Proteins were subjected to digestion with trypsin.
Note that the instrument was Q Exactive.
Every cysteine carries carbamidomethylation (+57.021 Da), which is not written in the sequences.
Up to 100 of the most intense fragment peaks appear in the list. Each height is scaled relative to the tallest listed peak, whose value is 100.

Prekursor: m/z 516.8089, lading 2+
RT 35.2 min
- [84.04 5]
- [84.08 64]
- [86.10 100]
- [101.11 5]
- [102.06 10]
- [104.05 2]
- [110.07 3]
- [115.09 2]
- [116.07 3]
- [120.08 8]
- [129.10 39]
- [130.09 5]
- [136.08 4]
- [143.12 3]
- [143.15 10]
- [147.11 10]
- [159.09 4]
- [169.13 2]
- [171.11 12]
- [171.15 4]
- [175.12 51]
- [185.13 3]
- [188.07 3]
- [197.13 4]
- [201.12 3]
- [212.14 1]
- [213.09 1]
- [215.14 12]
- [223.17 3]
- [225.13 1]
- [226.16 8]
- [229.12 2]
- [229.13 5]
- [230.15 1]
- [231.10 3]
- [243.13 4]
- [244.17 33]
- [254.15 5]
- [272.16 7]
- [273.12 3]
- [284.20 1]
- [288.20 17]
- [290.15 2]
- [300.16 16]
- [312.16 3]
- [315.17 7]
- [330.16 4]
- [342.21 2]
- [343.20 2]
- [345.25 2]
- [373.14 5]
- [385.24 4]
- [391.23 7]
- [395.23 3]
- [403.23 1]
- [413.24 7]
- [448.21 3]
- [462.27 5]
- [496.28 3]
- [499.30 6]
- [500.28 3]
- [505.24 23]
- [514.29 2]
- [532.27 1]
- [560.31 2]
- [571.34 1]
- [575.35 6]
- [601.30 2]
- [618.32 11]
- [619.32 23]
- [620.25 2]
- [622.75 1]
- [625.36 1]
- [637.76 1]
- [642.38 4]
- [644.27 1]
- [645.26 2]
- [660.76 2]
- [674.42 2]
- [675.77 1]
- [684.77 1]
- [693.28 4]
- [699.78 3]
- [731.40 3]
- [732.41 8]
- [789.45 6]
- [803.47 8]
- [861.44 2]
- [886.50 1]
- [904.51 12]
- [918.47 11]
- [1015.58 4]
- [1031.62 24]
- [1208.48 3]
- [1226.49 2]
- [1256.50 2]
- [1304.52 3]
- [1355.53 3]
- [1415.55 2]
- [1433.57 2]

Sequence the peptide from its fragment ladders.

The 2+ precursor at m/z 516.8089 corresponds to a neutral mass of 1031.603 Da.

y fragments, read from the C-terminus, starting with one water and one proton (19.018):
y1 147.11: +128.09 = K
y2 244.17: +97.06 = P
y3 391.23: +147.06 = F
y4 462.27: +71.04 = A
y5 575.35: +113.08 = L/I
y6 674.42: +99.07 = V
y7 803.47: +129.05 = E
y8 904.51: +101.04 = T
Delta (MH+ - last y): 128.10 = K

b series, N-terminal end first, starting from the mass of a proton (1.007):
b2 230.15: +229.14 = possibly K + T (order not shown)
b? 571.34: +341.19 = unidentified residues
b? 642.38: +71.04 = A
b? 789.45: +147.07 = F
b? 886.50: +97.05 = P
Interval from the last b ion to the full peptide (MH+ less H2O): 128.10 = K

Peptide matched to the spectrum: KTEVLAFPK, computed mass 1031.602 Da. Note that the steps do not separate L from I.

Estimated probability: 0.99
Labelled peaks:
- E-H2O immonium, 84.04
- K-NH3 immonium, 84.08
- L/I immonium, 86.10
- a1, 101.11
- E immonium, 102.06
- F immonium, 120.08
- y1-H2O, 129.10
- y1-NH3, 130.09
- y1, 147.11
- b2-H2O, 212.14
- y2-H2O, 226.16
- b2, 230.15
- y2, 244.17
- VLA internal, 284.20
- TEV-H2O internal, 312.16
- TEV internal, 330.16
- y3, 391.23
- b7++, 395.23
- EVLA internal, 413.24
- y4, 462.27
- b5, 571.34
- y5, 575.35
- b6-NH3, 625.36
- b6, 642.38
- y6, 674.42
- b7, 789.45
- y7, 803.47
- b8, 886.50
- y8, 904.51